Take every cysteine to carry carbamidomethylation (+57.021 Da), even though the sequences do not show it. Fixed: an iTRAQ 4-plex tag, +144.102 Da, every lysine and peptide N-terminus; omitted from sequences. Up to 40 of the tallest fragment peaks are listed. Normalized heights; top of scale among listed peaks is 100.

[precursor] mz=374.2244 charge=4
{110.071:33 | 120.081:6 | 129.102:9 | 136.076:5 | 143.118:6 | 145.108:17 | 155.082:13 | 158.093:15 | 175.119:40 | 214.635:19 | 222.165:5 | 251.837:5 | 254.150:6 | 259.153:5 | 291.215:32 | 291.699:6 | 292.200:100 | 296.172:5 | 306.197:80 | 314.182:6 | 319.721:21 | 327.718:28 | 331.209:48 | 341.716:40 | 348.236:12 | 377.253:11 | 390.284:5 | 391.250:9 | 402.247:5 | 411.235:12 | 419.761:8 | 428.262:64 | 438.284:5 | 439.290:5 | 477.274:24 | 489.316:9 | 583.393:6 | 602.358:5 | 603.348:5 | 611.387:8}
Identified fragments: 175.119 is y1 +R, 331.209 is y3 +GV, 428.262 is y4 +P, 214.635 is y4++, 611.387 is b3 +KGH, 306.197 is b3++, 341.716 is b4++ +A, 391.250 is b5++ +V, 419.761 is b6++ +G, 477.274 is b7++ +D, 158.093 is y1-NH3, 314.182 is y3-NH3, 411.235 is y4-NH3, 583.393 is a3, 155.082 is int PG, 254.150 is int PGV, 110.071 is imm H, 145.108 is intact tag
Hits:
1. KGHAVGDIPGVR (confidence 0.99)
Modified residues: only the fixed ones | Molecular formula: C60[13C]6H112N20[15N]2O17 | Mass error: -2.2 ppm | Cleavages seen: 8 of 11 | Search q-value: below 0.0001 | Source protein: Small ribosomal subunit protein uS12 (Rps23, P62267) | Residues the ladder does not order: K1-H3, G10-V11

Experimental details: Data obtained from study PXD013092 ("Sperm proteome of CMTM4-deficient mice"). Derived from Mus musculus. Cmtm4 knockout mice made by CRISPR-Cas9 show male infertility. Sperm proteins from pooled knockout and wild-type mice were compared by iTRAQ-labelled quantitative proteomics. The sample: material: sperm; itraq mix: Cmtm4 knockout and wild type. Digestion enzyme: trypsin. The instrument in this experiment was Q Exactive.